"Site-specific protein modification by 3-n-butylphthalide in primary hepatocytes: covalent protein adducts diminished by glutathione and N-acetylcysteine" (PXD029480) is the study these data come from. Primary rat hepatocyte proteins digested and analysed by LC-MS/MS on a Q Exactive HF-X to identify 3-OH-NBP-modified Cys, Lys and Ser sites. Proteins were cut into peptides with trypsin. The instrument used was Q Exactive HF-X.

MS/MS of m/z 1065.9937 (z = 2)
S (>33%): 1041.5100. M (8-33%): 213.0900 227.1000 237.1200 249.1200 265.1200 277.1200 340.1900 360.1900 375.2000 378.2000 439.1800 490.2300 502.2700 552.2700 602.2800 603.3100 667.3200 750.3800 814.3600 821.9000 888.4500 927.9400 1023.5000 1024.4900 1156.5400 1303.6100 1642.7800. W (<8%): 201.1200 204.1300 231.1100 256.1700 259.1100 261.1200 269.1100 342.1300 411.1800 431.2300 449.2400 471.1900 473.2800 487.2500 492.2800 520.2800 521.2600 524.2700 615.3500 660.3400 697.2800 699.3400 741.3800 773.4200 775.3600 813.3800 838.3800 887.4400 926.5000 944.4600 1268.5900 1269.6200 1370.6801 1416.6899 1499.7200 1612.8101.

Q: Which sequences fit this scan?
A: EFPDPEIFDPGHFLDGNGK
Est. probability: 99%

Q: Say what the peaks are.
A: 259.1100 -> b(2)-H2O; 277.1200 -> b(2); 340.1900 -> int. PEI; 342.1300 -> int. DPE; 375.2000 -> y(4); 439.1800 -> int. PDPE; 471.1900 -> b(4)-H2O; 490.2300 -> y(5); 521.2600 -> y(10)^2; 552.2700 -> int. PDPEI; 602.2800 -> int. PEIFD; 603.3100 -> y(6); 667.3200 -> int. PGHFLD; 697.2800 -> b(6)-H2O; 699.3400 -> int. PDPEIF; 750.3800 -> y(7); 813.3800 -> y(15)-NH3^2; 821.9000 -> y(15)^2; 887.4400 -> y(8); 927.9400 -> y(17)^2; 944.4600 -> y(9); 1023.5000 -> y(10)-H2O; 1024.4900 -> y(10)-NH3; 1041.5100 -> y(10); 1156.5400 -> y(11); 1303.6100 -> y(12); 1416.6899 -> y(13); 1642.7800 -> y(15)

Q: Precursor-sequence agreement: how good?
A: We calculate m/z 1065.9920, so the error is +1.6 ppm.